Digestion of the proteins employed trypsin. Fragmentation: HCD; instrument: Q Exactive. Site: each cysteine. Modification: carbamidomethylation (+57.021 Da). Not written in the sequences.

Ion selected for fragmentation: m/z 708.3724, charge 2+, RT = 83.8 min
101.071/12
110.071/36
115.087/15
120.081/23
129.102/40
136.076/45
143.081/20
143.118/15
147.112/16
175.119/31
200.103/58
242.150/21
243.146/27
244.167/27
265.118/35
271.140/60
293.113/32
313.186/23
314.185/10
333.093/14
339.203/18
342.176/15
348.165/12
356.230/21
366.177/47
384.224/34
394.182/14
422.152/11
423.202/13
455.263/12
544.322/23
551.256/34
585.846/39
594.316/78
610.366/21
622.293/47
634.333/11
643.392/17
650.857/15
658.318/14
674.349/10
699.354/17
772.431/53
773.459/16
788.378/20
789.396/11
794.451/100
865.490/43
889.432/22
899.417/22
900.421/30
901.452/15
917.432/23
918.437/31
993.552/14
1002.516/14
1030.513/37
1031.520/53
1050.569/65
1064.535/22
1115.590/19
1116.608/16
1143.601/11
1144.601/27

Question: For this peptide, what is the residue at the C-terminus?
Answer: R, arginine.

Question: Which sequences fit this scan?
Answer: DIHGQAPSPPIQR
How sure: 0.99

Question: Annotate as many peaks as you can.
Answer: 794.451 is y7, 594.316 is y11^2, 1050.569 is y10, 366.177 is b3, 622.293 is b6, 865.490 is y8, 110.071 is H immonium, 551.256 is b5, 175.119 is y1, 610.366 is y5, 339.203 is PIQ internal, 650.857 is y12^2, 394.182 is HGQA internal, 993.552 is y9, 423.202 is b4, 101.071 is Q immonium, 348.165 is b3-H2O

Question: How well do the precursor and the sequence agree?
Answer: -1.0 ppm, based on a calculated m/z of 708.3731.

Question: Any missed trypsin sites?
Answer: None were missed.